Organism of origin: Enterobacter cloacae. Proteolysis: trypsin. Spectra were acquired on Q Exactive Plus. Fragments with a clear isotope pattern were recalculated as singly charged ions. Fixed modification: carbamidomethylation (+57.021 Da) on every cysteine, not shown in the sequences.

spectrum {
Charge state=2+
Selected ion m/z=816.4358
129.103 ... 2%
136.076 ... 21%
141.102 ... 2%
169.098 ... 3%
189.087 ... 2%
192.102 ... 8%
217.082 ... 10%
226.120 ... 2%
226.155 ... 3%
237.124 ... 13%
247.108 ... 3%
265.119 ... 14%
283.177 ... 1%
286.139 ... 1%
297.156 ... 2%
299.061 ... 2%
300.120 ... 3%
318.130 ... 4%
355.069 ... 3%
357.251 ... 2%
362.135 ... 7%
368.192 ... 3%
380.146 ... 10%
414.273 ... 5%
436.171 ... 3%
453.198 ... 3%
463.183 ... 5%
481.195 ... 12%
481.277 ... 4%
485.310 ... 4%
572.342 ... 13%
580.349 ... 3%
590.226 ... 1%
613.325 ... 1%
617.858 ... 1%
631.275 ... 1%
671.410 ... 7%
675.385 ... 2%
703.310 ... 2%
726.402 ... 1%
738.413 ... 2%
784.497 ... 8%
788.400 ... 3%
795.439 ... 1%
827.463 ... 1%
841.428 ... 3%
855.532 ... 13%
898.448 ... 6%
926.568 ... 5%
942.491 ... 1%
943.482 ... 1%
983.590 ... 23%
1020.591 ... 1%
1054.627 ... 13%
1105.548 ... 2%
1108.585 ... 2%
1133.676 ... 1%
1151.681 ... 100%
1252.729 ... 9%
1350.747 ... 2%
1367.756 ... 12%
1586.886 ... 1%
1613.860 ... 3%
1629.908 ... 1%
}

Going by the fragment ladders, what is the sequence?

Neutral mass 1630.857 Da (precursor m/z 816.4358, 2+).

y ladder, starting at 19.018 for water plus a proton, read from the C-terminus:
y? 357.251: +338.233 = a gap, not read here
y? 414.273: +57.022 = G
y? 485.310: +71.037 = A
y? 572.342: +87.032 = S
y? 671.410: +99.068 = V
y? 784.497: +113.087 = L/I
y? 855.532: +71.035 = A
y? 926.568: +71.036 = A
y? 983.590: +57.022 = G
y? 1054.627: +71.037 = A
y? 1151.681: +97.054 = P
y? 1252.729: +101.048 = T
y? 1367.756: +115.027 = D
What remains between the final y ion and the whole peptide (MH+)? 264.11 = a gap, perhaps T + Y

b ladder, read from the N-terminal end, beginning with a proton (1.007):
b2 265.119: +264.112 = a gap, perhaps T + Y
b3 380.146: +115.027 = D
b4 481.195: +101.049 = T

So far the sequence reads [264.112 Da]DTPAGAALVSAG[338.233 Da], with masses in place of the unread parts. L is written for L/I.

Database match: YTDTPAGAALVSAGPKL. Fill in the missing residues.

- YT: calculated 264.111, observed 264.112
- PKL: calculated 338.232, observed 338.233
Peptide mass: 1630.857 Da (calculated).

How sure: 0.99
Assignments:
- 136.076: Y immonium
- 141.102: int PA-CO
- 169.098: int PA
- 189.087: int TD-CO
- 217.082: int TD
- 226.120: int PAG
- 226.155: int PK
- 237.124: a2
- 247.108: b2-H2O
- 265.119: b2
- 283.177: int GPK
- 297.156: int PAGA
- 300.120: int TDT-H2O
- 318.130: int TDT
- 357.251: y3
- 362.135: b3-H2O
- 368.192: int PAGAA
- 380.146: b3
- 414.273: y4
- 453.198: a4
- 463.183: b4-H2O
- 481.195: b4
- 481.277: int PAGAAL
- 485.310: y5
- 572.342: y6
- 617.858: y14-H2O^2+
- 631.275: b6-H2O
- 671.410: y7
- 784.497: y8
- 855.532: y9
- 926.568: y10
- 983.590: y11
- 1054.627: y12
- 1133.676: y13-H2O
- 1151.681: y13
- 1252.729: y14
- 1367.756: y15